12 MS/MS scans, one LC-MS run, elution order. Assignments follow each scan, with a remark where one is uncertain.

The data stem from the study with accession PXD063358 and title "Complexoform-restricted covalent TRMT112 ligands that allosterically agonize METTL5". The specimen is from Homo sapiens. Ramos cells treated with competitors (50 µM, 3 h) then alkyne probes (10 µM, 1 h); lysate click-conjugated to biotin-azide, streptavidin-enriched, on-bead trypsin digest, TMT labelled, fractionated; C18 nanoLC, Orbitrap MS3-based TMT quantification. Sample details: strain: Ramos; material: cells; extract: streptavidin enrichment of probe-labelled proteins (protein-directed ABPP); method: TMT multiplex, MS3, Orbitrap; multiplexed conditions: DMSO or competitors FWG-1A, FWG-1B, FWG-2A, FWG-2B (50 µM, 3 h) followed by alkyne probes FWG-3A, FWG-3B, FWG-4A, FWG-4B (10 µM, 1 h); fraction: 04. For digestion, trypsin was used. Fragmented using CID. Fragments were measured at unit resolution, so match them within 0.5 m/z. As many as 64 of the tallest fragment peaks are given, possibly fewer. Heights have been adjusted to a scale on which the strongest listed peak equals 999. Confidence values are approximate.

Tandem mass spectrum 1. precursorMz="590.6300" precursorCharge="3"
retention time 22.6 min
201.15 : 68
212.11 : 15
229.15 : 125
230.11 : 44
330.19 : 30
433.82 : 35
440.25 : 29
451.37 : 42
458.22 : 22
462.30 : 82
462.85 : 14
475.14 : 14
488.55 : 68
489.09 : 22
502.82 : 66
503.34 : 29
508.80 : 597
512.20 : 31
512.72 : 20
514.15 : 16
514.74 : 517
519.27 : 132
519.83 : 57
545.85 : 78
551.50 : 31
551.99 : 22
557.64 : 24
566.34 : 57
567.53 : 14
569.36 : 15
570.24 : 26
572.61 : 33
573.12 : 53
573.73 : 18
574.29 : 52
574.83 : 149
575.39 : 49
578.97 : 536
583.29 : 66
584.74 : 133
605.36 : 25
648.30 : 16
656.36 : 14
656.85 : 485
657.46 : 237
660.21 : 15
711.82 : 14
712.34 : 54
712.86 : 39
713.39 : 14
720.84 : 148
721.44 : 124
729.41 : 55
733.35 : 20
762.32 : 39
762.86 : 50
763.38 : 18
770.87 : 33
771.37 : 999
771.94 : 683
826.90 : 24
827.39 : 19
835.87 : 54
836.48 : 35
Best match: VETQFQNGHYDK[TMTpro] (near certain, 99%)
Calculated mass: 1768.8705 Da; Taxon: Homo sapiens; Precursor neutral mass: 1768.868 Da
Annotated peaks: a2 201.15, b2 229.15, b3 330.19, b4-H2O 440.25, y1 451.37, b4 458.22, y5 2+ 462.30, y10 3+ 514.74, y6 2+ 519.27, y2 566.34, y2 isotope 567.53, y7 2+ 583.29, prec-H2O 3+ 584.74, b5 605.36, y8 2+ 656.85, y9 2+ 720.84, y3 729.41, y10 2+ 771.37, y11 2+ 835.87

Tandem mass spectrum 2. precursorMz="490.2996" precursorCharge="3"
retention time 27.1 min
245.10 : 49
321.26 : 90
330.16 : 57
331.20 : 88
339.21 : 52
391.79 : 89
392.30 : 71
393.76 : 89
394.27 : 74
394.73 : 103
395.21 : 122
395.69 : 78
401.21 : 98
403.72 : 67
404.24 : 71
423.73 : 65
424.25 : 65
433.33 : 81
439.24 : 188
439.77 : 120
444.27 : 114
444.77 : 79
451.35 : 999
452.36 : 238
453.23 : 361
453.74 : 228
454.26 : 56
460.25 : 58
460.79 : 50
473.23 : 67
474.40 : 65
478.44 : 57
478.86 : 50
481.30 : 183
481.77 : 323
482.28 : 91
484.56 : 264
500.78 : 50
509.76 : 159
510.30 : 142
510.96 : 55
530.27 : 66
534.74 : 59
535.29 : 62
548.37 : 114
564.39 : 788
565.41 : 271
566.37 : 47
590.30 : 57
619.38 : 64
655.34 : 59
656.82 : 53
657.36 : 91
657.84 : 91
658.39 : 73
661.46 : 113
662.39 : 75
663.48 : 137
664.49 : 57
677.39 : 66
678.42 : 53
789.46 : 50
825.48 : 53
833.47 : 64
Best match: [TMTpro]-KDEEVLK[TMTpro] (toss-up, 50%); alternatively K[TMTpro]DEEVLK[TMTpro] (long shot, 15%)
Precursor neutral mass: 1467.877 Da
Annotated peaks, assuming the first: b4-H2O 2+ 394.73, b4 2+ 403.72, b1 433.33, b5-H2O 2+ 444.27, y1 451.35, y1 isotope 452.36, b5 2+ 453.23, prec-H2O 3+ 484.56, b6 2+ or y6-H2O 2+ 509.76, b2 548.37, y2 564.39, y2 isotope 565.41, y3 663.48, y3 isotope 664.49, b3 677.39

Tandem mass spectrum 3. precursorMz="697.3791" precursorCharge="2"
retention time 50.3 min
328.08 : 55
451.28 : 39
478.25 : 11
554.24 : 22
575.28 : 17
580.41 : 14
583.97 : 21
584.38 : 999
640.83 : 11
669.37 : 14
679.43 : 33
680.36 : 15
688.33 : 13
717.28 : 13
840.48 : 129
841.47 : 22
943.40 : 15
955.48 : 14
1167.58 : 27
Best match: LLPDDPYEK[TMTpro] (near certain, 99%)
Calculated mass: 1392.7461 Da; Taxon: Homo sapiens; Precursor neutral mass: 1392.744 Da
Annotated peaks: y1 451.28, b5 554.24, y2 580.41, y7 2+ 584.38, y4 840.48, y4 isotope 841.47, b8 943.40, y7 1167.58

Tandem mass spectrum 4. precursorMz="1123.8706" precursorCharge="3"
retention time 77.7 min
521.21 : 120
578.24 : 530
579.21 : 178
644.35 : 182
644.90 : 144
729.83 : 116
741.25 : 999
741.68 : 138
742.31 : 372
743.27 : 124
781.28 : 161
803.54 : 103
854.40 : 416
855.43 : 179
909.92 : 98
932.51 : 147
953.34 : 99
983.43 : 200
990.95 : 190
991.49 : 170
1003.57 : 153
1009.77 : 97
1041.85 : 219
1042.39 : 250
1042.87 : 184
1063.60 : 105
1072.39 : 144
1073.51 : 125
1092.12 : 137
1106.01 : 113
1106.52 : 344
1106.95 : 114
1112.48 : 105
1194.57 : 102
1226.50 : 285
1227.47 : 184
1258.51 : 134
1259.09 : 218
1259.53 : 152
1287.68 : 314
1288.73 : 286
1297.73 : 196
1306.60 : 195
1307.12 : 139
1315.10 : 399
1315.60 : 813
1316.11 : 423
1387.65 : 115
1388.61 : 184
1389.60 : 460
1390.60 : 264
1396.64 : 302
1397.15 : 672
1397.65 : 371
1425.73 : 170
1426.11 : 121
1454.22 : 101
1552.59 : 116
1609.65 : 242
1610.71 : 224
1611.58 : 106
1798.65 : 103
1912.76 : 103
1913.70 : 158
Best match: K[TMTpro]AALDEAQGVGLDSTGYYDQEIYGGSDSR (near certain, 99%)
Calculated mass: 3368.5969 Da; Taxon: Homo sapiens; Precursor neutral mass: 3368.590 Da
Annotated peaks: y5 521.21, y6 578.24, y6 isotope 579.21, b10 2+ 644.35, y7 741.25, b5 803.54, y8 854.40, y8 isotope 855.43, b16 2+ 909.92, b6 932.51, y9 983.43, b17 2+ 990.95, b7 1003.57, y19 2+ 1042.39, b18-H2O 2+ 1063.60, b18 2+ 1072.39, b20 2+ 1194.57, y11 1226.50, y11 isotope 1227.47, b21 2+ 1259.09, b10 1287.68, b10 isotope 1288.73, b22-NH3 2+ or b22-H2O 2+ 1306.60, b22 2+ 1315.60, b23-H2O 2+ 1387.65, y12 1389.60, y12 isotope 1390.60, b23 2+ 1397.15, y13 1552.59, y14 1609.65, y14 isotope 1610.71, y17 1912.76

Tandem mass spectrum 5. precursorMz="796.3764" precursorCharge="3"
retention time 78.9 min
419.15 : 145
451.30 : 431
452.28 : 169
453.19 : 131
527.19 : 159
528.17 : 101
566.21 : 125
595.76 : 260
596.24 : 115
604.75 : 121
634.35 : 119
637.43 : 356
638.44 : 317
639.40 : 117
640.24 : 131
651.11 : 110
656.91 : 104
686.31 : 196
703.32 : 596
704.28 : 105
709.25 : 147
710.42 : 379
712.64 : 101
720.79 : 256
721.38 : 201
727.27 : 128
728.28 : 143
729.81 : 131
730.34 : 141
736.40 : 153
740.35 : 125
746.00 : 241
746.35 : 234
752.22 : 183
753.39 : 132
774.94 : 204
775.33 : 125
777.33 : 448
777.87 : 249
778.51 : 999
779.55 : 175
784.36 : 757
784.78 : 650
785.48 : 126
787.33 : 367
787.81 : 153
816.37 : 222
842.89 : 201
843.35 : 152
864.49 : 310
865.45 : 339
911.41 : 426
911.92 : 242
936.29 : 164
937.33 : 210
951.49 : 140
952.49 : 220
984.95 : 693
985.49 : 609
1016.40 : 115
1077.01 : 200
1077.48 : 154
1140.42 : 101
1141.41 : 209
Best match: [TMTpro]-ESLGGTETEYSLLHM[Oxidation]PSTD (very likely, 90%)
Calculated mass: 2386.1171 Da; Taxon: Homo sapiens; Precursor neutral mass: 2386.107 Da
Annotated peaks: y4 419.15, y5 566.21, b9 2+ 604.75, b3 634.35, b10 2+ 686.31, y6 703.32, y6 isotope 704.28, b11 2+ 729.81, b12-H2O 2+ 777.33, y7 816.37, b13 2+ 842.89, b14 2+ 911.41, b15 2+ 984.95, y9 1016.40, b17 2+ 1077.01

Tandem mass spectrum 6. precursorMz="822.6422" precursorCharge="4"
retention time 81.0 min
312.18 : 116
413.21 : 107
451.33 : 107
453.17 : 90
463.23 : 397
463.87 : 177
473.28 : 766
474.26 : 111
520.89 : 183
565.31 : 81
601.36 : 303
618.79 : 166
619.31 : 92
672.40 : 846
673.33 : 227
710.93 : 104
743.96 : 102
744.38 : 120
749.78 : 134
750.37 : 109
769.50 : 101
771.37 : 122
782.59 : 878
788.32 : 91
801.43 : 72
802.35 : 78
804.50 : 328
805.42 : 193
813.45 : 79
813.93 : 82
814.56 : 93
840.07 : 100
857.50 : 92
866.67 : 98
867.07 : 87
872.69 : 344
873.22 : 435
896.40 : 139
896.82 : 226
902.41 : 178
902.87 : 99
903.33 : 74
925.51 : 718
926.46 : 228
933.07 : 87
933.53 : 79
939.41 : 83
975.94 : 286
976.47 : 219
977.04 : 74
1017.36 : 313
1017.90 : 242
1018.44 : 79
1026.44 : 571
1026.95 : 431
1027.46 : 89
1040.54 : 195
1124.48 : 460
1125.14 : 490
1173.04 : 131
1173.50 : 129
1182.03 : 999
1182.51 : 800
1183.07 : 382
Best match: no reliable match
Precursor neutral mass: 3286.540 Da

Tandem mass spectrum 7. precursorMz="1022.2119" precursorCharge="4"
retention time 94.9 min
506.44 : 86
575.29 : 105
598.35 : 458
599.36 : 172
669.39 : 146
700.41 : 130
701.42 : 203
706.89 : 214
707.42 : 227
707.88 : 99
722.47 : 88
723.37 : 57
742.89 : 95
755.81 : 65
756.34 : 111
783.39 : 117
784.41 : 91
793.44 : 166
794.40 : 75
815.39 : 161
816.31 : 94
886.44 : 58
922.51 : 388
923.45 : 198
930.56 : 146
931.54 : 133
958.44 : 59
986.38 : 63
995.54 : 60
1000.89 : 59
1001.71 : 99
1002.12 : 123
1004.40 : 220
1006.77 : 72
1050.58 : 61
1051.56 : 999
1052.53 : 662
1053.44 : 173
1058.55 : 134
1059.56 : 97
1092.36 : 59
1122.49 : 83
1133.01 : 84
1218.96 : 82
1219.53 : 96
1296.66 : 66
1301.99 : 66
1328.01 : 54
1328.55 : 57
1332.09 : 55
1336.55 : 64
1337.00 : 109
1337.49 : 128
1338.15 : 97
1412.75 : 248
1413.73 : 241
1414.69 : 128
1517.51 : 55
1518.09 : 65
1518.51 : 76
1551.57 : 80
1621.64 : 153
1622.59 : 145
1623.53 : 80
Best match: [TMTpro]-GVNFAEEPM[Oxidation]QSDSEDGEEEEAAPADAGAFNAPVINR via the M+2 peak (likely, 75%); alternatively [TMTpro]-GVNFAEEPM[Oxidation]QSDSEDGEEEEAAPADAGAFN[Deamidated]APVINR via the M+1 peak (long shot, 10%)
Taxon: Homo sapiens; Precursor neutral mass: 4084.818 Da (M+2 peak)
Annotated peaks, assuming the first: b3 575.29, y5 598.35, y5 isotope 599.36, y6 669.39, y14 2+ 706.89, b4 722.47, y7 783.39, b5 793.44, b5 isotope 794.40, b6 922.51, b6 isotope 923.45, y8 930.56, b7 1051.56, b7 isotope 1052.53, y10 1058.55, y10 isotope 1059.56, y22 2+ 1122.49, b22 2+ 1337.00, y14 1412.75, y14 isotope 1413.73

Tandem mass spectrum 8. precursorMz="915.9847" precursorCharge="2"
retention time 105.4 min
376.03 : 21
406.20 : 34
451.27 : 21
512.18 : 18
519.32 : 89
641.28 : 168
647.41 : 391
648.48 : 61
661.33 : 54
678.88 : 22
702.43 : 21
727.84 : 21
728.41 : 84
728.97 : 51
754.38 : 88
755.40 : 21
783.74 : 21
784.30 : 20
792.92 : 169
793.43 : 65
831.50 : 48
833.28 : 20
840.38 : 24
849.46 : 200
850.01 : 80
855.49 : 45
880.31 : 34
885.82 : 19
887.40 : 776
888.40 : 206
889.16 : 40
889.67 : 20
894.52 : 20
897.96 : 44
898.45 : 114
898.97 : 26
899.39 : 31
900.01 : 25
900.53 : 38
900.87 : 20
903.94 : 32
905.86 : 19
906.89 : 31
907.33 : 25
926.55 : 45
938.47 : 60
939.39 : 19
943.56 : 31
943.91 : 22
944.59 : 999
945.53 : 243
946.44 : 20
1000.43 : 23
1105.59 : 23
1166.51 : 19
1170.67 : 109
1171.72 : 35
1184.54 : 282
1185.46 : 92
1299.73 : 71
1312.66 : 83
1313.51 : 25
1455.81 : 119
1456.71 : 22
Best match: [TMTpro]-TLQPSLPEEGVELD (near certain, 99%)
Calculated mass: 1829.9583 Da; Taxon: Homo sapiens; Precursor neutral mass: 1829.955 Da
Annotated peaks: b1 406.20, b2 519.32, b3 647.41, b3 isotope 648.48, y6 661.33, b5 831.50, y8 887.40, y8 isotope 888.40, b6-H2O 926.55, b6 944.59, b6 isotope 945.53, y9 1000.43, b8 1170.67, b8 isotope 1171.72, y11 1184.54, y11 isotope 1185.46, b9 1299.73, y12 1312.66, y12 isotope 1313.51, b11 1455.81, b11 isotope 1456.71

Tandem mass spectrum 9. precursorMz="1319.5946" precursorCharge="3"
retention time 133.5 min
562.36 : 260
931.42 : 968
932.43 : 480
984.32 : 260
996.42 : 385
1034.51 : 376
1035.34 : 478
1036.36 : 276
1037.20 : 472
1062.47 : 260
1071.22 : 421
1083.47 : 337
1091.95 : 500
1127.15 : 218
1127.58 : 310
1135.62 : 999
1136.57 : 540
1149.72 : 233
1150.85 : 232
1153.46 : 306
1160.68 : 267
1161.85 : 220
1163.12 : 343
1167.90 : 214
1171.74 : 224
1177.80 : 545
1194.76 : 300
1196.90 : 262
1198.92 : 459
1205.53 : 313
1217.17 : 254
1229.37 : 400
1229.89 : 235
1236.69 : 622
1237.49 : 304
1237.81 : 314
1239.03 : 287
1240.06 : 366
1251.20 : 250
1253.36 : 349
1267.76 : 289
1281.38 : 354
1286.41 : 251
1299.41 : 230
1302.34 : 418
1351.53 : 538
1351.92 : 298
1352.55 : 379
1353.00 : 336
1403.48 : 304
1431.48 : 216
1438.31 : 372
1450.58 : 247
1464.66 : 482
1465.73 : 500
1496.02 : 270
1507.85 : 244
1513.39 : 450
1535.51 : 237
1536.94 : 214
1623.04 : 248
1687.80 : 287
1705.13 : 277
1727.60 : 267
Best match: [TMTpro]-EGAS[Phospho]PTSSSNEDSAANGSAETSALDTGFSLNLSELR (likely, 65%); alternatively [TMTpro]-EGASPTS[Phospho]SSNEDSAANGSAETSALDTGFSLNLSELR (long shot, 5%)
Precursor neutral mass: 3955.762 Da
Annotated peaks, assuming the first: b3 562.36, y8 931.42, y8 isotope 932.43, y20 2+ 1034.51, y21 2+ 1091.95, y22 2+ 1127.15, y10 1135.62, y10 isotope 1136.57, b21 2+ 1167.90, y11 1236.69, y11 isotope 1237.49, b10 1302.34, y12 1351.53, b11 1431.48, y13 1464.66, y13 isotope 1465.73, b28 2+ 1513.39, b13-H3PO4 or y14 1535.51, b32 2+ 1727.60

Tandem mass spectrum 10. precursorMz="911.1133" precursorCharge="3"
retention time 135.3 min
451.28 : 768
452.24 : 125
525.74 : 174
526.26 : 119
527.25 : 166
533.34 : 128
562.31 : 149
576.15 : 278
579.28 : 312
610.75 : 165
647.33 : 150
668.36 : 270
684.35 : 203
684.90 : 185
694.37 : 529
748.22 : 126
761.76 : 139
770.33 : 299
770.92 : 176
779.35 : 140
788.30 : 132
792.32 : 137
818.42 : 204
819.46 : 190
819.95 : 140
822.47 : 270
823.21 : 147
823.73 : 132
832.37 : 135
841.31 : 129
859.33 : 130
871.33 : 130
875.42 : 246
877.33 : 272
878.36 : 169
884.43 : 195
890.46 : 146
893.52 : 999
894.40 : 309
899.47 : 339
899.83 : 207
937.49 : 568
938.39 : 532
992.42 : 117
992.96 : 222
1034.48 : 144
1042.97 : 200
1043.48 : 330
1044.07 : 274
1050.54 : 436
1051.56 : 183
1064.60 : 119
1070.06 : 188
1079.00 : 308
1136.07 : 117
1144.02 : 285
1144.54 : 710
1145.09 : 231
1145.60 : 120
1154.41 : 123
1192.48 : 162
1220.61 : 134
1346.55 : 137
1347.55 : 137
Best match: DDTIMATESEVTAFAVLDQDQK[TMTpro] (near certain, 99%)
Calculated mass: 2730.3230 Da; Taxon: Homo sapiens; Precursor neutral mass: 2730.318 Da
Annotated peaks: y1 451.28, y1 isotope 452.24, y6 2+ 525.74, y2-NH3 562.31, b5 576.15, y2 579.28, b6 or b12 2+ 647.33, y9 2+ 684.35, y3 694.37, b7 748.22, y11 2+ 770.33, b15 2+ 792.32, y12 2+ 819.95, y4 822.47, b16-H2O 2+ 832.37, b16 2+ 841.31, b8-H2O 859.33, b8 877.33, b8 isotope 878.36, y13 2+ 884.43, y5 937.49, y15 2+ 992.96, y16 2+ 1043.48, y6 1050.54, y6 isotope 1051.56, y17 2+ 1079.00, y18 2+ 1144.54, b11 1192.48, y8 1220.61, b13-H2O 1346.55, b13-H2O isotope 1347.55

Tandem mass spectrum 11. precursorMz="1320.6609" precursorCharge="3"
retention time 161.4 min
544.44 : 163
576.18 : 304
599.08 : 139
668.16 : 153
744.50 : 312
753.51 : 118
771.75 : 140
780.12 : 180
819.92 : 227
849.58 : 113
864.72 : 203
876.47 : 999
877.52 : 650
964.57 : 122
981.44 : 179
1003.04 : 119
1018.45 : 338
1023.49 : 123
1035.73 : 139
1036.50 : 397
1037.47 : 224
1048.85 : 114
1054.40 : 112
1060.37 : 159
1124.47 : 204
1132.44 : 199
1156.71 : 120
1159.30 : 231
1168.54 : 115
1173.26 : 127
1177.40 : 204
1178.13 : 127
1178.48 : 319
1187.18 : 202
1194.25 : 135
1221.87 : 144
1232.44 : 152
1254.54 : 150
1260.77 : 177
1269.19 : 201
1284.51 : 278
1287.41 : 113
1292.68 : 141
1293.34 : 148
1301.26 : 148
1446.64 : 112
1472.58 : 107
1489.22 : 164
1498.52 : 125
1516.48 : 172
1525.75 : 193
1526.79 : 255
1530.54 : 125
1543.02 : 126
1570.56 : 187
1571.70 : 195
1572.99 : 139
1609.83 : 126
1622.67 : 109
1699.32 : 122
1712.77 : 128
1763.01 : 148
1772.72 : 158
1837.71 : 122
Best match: [TMTpro]-EAAPAPPTEEDIWFDDVDPADIEAAIGPEAAK[TMTpro] via the M+1 peak (very likely, 90%)
Calculated mass: 3957.9657 Da; Taxon: Homo sapiens; Precursor neutral mass: 3958.961 Da (M+1 peak)
Annotated peaks: b3 576.18, b5 744.50, y6 876.47, y6 isotope 877.52, y19 2+ 1124.47, b9 1168.54, y10 1260.77, b12 1525.75

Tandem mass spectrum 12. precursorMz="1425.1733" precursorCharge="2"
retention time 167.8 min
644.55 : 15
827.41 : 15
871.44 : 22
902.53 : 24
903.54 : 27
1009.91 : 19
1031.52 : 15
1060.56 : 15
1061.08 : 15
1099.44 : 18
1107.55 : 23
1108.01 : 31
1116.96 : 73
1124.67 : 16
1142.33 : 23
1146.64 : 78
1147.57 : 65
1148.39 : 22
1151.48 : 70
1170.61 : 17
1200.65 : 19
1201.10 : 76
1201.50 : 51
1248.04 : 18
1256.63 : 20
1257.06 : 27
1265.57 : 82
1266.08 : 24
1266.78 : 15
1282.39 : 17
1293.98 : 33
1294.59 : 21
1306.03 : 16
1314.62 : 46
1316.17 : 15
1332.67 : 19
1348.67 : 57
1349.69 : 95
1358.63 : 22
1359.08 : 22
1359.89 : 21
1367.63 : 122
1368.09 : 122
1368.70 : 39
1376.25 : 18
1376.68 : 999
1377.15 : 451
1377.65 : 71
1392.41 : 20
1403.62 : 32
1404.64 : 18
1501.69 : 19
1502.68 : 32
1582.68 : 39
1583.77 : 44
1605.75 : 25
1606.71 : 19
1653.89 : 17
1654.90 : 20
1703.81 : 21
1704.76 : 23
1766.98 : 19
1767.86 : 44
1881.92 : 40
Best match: [TMTpro]-LLLEEEDSDAYALNHTLS[Phospho]VEGF (toss-up, 55%); alternatively [TMTpro]-LLLEEEDSDAYALNHT[Phospho]LSVEGF (toss-up, 45%)
Taxon: Homo sapiens; Precursor neutral mass: 2848.332 Da
Annotated peaks, assuming the first: y8-H3PO4 871.44, b5 902.53, b7 1146.64, b7 isotope 1147.57, b20-H3PO4 2+ 1265.57, y12-H3PO4 1332.67, b9 1348.67, prec-H3PO4 2+ 1376.68, y13-H3PO4 1403.62, y13-H3PO4 isotope 1404.64, b11 1582.68, b11 isotope 1583.77, y15-H3PO4 1605.75, y15-H3PO4 isotope 1606.71, y15 1703.81, y15 isotope 1704.76